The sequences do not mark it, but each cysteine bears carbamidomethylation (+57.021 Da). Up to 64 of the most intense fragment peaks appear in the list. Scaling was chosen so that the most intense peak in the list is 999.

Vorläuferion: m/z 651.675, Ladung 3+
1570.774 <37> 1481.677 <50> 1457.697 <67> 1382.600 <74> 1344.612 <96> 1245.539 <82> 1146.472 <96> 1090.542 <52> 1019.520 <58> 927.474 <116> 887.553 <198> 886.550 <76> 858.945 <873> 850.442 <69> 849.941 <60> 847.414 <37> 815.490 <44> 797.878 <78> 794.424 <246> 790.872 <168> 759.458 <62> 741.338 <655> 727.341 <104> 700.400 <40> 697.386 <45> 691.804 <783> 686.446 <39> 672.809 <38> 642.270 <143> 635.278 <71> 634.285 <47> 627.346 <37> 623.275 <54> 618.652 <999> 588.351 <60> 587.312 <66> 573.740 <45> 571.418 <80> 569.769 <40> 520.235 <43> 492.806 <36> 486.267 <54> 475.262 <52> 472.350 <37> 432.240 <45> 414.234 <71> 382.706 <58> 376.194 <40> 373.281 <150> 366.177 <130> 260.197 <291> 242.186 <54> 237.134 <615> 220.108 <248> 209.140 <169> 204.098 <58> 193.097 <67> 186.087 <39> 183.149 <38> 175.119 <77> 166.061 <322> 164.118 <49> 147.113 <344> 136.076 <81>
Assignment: VHEIRLDCDEDVVLLK
Estimated confidence: 0.75
Next best: VHELRLDCDEDVVLLK (confidence 0.25)
Leucine and isoleucine cannot be told apart here.
Explained peaks for the first candidate:
147.113	y1
260.197	y2
373.281	y3
472.350	y4
571.418	y5
686.446	y6
815.490	y7
1090.542	y9
794.424	y13++
858.945	y14++
927.474	y15++
618.652	y15+++
237.134	b2
366.177	b3
432.240	b7++
569.769	b9++
634.285	b10++
1382.600	b11
691.804	b11++
1481.677	b12
741.338	b12++
790.872	b13++
847.414	b14++
242.186	y2-H2O
849.941	y14-H2O++
209.140	a2
850.442	y14-H2O++ isotope

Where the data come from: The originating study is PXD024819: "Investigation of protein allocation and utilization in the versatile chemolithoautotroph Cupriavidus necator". Species sampled: Cupriavidus necator H16. Bead-beating lysis in urea/TEAB, DTT reduction, chloroacetamide alkylation, Lys-C and trypsin digestion, SPE cleanup; nanoLC C18 (50 cm) 90 min gradient on Q Exactive HF, data-dependent top-8 acquisition, label-free. Recorded for this sample: strain: H16 (DSM 428); genome: GCA_000009285.2; material: whole cells; setting: chemostat steady state; medium: minimal medium, ammonium limitation (fructose carbon source); dilution rate: 0.20 per hour. Proteolytic enzyme: trypsin. MS instrument: Q Exactive HF | fragmentation: HCD.